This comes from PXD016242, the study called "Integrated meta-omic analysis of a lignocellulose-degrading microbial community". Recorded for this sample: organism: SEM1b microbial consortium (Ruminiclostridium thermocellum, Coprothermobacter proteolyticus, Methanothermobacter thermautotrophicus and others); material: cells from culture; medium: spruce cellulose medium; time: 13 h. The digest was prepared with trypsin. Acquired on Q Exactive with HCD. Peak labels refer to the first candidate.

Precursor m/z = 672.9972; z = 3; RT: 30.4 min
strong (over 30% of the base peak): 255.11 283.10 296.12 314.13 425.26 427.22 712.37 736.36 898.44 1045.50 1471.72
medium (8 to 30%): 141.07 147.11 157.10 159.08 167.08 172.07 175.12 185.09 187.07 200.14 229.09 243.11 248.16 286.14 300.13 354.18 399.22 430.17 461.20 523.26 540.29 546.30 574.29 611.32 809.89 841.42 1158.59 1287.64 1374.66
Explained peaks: y1+ +R at 175.12 | y3+ +HI at 425.26 | y4+ +D at 540.29 | y5+ +A at 611.32 | y6+ +T at 712.37 | y7+ +E at 841.42 | y8+ +G at 898.44 | y9+ +F at 1045.50 | y9++ at 523.26 | y11+ +E[Methyl]V at 1287.64 | y12+ +S at 1374.66 | y13+ +P at 1471.72 | y13++ at 736.36 | y14++ +F at 809.89 | b2+ +VG at 157.10 | internal GE-CO at 159.08 | internal PS-H2O at 167.08 | internal GN at 172.07 | internal PS at 185.09 | internal GE at 187.07 | internal GNG at 229.09 | internal NGA at 243.11 | internal GNGA at 300.13 | internal PSE[Methyl]V at 427.22 | internal PSE[Methyl]VF at 574.29
Peptide matches:
1. VGNGAFPSE[Methyl]VFGETADHIR	0.65
Measured neutral mass: 2015.970 Da